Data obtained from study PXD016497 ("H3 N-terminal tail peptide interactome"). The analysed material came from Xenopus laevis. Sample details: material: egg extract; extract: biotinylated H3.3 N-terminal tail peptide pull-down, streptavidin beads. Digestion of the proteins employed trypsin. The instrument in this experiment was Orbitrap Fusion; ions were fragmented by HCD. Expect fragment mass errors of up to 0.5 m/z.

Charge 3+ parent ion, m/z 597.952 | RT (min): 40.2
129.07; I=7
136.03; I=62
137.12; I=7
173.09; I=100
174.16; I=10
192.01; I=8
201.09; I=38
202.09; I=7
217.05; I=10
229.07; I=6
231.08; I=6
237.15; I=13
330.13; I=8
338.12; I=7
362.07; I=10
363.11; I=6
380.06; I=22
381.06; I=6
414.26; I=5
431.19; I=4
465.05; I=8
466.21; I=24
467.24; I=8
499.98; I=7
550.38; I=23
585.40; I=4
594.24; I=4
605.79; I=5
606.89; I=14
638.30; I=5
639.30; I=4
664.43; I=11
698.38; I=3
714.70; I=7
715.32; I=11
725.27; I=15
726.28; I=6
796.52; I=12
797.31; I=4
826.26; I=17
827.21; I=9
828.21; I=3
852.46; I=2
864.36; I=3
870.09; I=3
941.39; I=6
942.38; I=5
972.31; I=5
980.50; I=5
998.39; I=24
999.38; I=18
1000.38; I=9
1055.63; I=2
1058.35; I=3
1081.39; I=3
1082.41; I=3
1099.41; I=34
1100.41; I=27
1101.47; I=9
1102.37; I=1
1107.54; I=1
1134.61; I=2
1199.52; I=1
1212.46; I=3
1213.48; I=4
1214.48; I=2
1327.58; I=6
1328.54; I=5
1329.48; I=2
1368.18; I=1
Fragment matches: 466.21 y3 | 638.30 y5 | 725.27 y6 | 826.26 y7 | 941.39 y8 | 998.39 y9 | 1099.41 y10 | 550.38 y10 2+ | 1212.46 y11 | 606.89 y11 2+ | 1327.58 y12 | 664.43 y12 2+ | 715.32 y13 2+ | 796.52 y14 2+ | 201.09 b2 | 465.05 b4 | 129.07 y1-H2O | 1081.39 y10-H2O | 173.09 a2 | 136.03 immonium Y | 467.24 y3 isotope | 726.28 y6 isotope | 827.21 y7 isotope | 999.38 y9 isotope | 1100.41 y10 isotope | 1328.54 y12 isotope
Best match: SLYTDITGDTSGDYRK
Confidence: 0.99
Alternative assignments: -
Mods: none; Chemical formula: C76H118N20O30; Calculated mass: 1790.8323 Da; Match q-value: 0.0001; Neutral mass: 1790.834 Da; Stretches of unproven order: S1-L2, G12-D13, Y14-K16